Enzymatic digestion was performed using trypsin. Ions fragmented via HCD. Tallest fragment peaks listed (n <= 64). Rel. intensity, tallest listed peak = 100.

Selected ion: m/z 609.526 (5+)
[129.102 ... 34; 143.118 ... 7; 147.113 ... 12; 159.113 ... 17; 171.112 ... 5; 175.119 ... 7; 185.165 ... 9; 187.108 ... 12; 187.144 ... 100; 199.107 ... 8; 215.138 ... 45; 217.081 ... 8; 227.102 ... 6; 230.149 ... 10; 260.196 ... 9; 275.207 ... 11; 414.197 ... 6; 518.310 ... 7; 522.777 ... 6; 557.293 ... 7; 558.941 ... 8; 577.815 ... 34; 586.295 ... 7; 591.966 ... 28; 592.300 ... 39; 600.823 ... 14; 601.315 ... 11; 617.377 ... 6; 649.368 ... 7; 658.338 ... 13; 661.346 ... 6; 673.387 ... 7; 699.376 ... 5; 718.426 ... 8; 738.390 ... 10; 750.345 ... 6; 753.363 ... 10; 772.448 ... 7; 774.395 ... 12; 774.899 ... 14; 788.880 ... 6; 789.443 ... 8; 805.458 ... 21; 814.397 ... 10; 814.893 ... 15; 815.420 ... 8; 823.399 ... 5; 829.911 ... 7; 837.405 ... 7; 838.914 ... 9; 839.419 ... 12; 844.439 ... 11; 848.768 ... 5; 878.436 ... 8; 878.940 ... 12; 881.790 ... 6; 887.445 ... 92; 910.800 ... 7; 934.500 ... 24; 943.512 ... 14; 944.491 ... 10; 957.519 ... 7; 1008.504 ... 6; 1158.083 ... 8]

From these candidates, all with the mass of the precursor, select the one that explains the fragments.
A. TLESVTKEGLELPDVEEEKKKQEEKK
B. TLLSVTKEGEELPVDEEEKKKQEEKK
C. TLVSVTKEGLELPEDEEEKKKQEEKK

Best fit: C
Count of matched b and y ions: 6 for A, 7 for B and 14 for C.

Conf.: 99%
Fragment annotation: 147.113 y1, 275.207 y2, 661.346 y5, 789.443 y6, 774.395 y12^2+, 838.914 y13^2+, 887.445 y14^2+, 591.966 y14^3+, 1008.504 y16^2+, 1158.083 y19^2+, 848.768 y21^3+, 881.790 y22^3+, 910.800 y23^3+, 215.138 b2, 129.102 y1-18, 829.911 y13-18^2+, 878.436 y14-18^2+, 878.940 y14-17^2+, 187.144 a2, 143.118 int GL-28, 159.113 int VS-28, 171.112 int GL, 187.108 int VS, 199.107 int PE-28, 227.102 int PE, 230.149 int TK, 592.300 y14^3+ M+1, 774.899 y12^2+ M+1, 839.419 y13^2+ M+1